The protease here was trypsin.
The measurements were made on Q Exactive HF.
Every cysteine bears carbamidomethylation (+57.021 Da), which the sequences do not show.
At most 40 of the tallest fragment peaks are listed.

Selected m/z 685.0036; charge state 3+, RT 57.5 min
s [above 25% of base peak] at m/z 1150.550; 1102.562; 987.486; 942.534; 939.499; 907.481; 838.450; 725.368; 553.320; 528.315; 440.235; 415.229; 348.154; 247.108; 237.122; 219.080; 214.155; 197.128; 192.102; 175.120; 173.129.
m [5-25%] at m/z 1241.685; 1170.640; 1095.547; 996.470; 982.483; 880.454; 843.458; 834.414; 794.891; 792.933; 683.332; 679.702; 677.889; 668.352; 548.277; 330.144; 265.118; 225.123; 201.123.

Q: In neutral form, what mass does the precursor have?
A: A neutral mass of 2051.989 Da follows from (m/z − 1.00728) × 3.

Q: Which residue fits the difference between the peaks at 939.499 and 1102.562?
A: The spacing comes out at 163.063. That corresponds to tyrosine (Y), residue mass 163.063.

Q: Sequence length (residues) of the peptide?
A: Its length is 19 residues.

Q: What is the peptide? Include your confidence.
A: YTTVGESNVYTLGDIGAHR
ID confidence: 99%

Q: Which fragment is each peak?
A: int TV-28 173.129 | y1 175.120 | int TV 201.123 | a2 237.122 | b2-18 247.108 | b2 265.118 | b3-18 348.154 | y4 440.235 | y5 553.320 | y6 668.352 | y7 725.368 | y15^2+ 794.891 | y8 838.450 | y9 939.499 | y10 1102.562
Further peaks fit a co-eluting peptide: QLGATTELADLGTQKLPNGK (3+), giving y4 415.229 | y5 528.315 | y9 942.534 | y11 1170.640 | y12 1241.685